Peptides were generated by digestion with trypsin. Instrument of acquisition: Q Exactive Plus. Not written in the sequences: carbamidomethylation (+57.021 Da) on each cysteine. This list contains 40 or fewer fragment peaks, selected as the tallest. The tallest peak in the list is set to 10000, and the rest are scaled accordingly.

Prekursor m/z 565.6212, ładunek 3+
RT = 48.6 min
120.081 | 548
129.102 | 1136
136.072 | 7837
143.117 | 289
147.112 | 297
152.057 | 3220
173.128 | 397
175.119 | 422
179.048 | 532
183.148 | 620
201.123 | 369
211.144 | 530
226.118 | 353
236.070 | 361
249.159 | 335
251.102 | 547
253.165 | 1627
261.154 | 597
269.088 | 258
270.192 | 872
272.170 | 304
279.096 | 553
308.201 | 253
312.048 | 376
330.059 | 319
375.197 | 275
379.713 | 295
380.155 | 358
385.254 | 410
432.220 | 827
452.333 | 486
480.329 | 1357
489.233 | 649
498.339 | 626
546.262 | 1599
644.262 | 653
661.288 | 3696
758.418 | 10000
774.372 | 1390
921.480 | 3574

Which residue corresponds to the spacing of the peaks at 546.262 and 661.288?
The gap amounts to 115.026; the matching residue is aspartate (D) at residue mass 115.027.

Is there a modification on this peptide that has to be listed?
No.

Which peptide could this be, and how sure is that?
LRPIYDYLDNGNNK [0.99]

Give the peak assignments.
758.418 -> b6 | 661.288 -> y6 | 921.480 -> b7 | 253.165 -> b2-NH3 | 546.262 -> y5 | 774.372 -> y7 | 480.329 -> b4 | 129.102 -> y1-H2O | 270.192 -> b2 | 432.220 -> y4 | 644.262 -> y6-NH3 | 489.233 -> int. PIYD | 183.148 -> int. PI-CO | 261.154 -> y2 | 279.096 -> int. YD | 251.102 -> int. YD-CO | 211.144 -> int. PI | 452.333 -> a4 | 175.119 -> b3-H2O^2 | 147.112 -> y1 | 379.713 -> b6^2 | 375.197 -> y3

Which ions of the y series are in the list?
y1, y2, y3, y4, y5, y6 and y7.

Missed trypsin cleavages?
None were missed.

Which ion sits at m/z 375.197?
m/z 375.197 is due to y3, that is, the last 3 residues (NNK), charge 1+.